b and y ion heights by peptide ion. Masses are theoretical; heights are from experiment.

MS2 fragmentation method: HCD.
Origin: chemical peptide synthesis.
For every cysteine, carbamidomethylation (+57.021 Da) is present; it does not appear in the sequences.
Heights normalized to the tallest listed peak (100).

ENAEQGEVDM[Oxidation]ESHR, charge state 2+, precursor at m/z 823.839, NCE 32
175.119	24	y1
244.093	42	b2
312.178	18	y2
315.130	48	b3
399.210	30	y3
444.173	19	b4
528.253	17	y4
538.227	8	y9²⁺
572.231	6	b5
602.257	9	y10²⁺
629.253	5	b6
666.778	7	y11²⁺
675.288	26	y5
702.296	14	y12²⁺
758.295	3	b7
759.318	6	y13²⁺
790.315	50	y6
889.383	39	y7
1018.426	21	y8
1075.447	100	y9
1203.506	35	y10
1332.548	16	y11
1403.586	4	y12

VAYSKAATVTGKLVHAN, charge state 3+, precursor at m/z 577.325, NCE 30
133.061	47	y1
171.113	90	b2
204.098	37	y2
334.176	13	b3
341.157	77	y3
341.206	10	y6²⁺
369.716	7	y7²⁺
420.240	30	y8²⁺
421.208	13	b4
440.225	20	y4
469.775	10	y9²⁺
553.309	33	y5
591.336	33	y12²⁺
620.340	7	b6
645.874	13	b13²⁺
655.383	30	y13²⁺
681.404	17	y6
691.377	13	b7
695.409	7	b14²⁺
698.899	73	y14²⁺
738.426	43	y7
763.938	33	b15²⁺
780.431	100	y15²⁺
792.425	30	b8
799.457	10	b16²⁺
815.949	57	y16²⁺
839.473	67	y8
938.542	17	y9
1039.589	7	y10
1110.627	10	y11
1181.664	7	y12

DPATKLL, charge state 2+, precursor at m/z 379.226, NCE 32
132.102	80	y1
213.087	49	b2
245.186	23	y2
284.124	29	b3
321.713	100	y6²⁺
373.281	51	y3
385.172	21	b4
474.329	40	y4
545.366	56	y5
626.351	12	b6

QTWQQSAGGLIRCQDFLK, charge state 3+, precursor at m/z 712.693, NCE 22
230.114	26	b2
407.265	9	y3
416.193	13	b3
544.251	9	b4
653.850	26	y11²⁺
689.369	35	y12²⁺
732.885	100	y13²⁺
796.914	91	y14²⁺
860.944	52	y15²⁺
953.983	52	y16²⁺
1004.507	9	y17²⁺

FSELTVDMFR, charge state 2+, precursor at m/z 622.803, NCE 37
175.119	44	y1
235.108	33	b2
322.187	5	y2
364.150	13	b3
453.228	73	y3
568.255	34	y4
667.323	50	y5
768.371	100	y6
881.455	52	y7
1010.498	38	y8
1097.530	31	y9

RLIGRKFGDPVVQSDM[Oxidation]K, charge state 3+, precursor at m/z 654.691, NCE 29
147.113	6	y1
294.148	19	y2
298.703	1	b5²⁺
409.175	1	y3
496.207	3	y4
522.309	100	b9²⁺
620.370	8	b11²⁺
624.266	2	y5
669.904	10	b12²⁺
723.334	1	y6
733.933	10	b13²⁺
777.449	2	b14²⁺
834.963	39	b15²⁺
908.480	3	b16²⁺
919.455	14	y8
1043.611	3	b9

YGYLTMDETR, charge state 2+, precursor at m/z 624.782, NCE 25
175.119	2	y1
221.092	19	b2
276.167	7	y2
384.155	57	b3
405.209	6	y3
433.208	2	y7²⁺
497.239	8	b4
514.740	8	y8²⁺
520.236	15	y4
598.287	4	b5
651.277	34	y5
752.324	100	y6
865.408	49	y7
1028.472	13	y8
1085.493	18	y9

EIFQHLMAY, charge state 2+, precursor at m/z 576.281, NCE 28
182.081	100	y1
243.134	14	b2
253.118	65	y2
384.159	3	y3
384.706	3	b6²⁺
450.226	2	b7²⁺
455.218	4	y7²⁺
634.302	12	y5
655.320	9	b5
762.360	4	y6
768.404	31	b6
899.444	35	b7
909.429	38	y7
970.482	28	b8
1022.513	2	y8

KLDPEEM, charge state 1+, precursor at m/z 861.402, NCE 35
150.058	18	y1
242.186	7	b2
279.101	15	y2
357.213	89	b3
408.144	7	y3
454.266	3	b4
505.196	100	y4
583.309	12	b5
620.223	14	y5
712.351	12	b6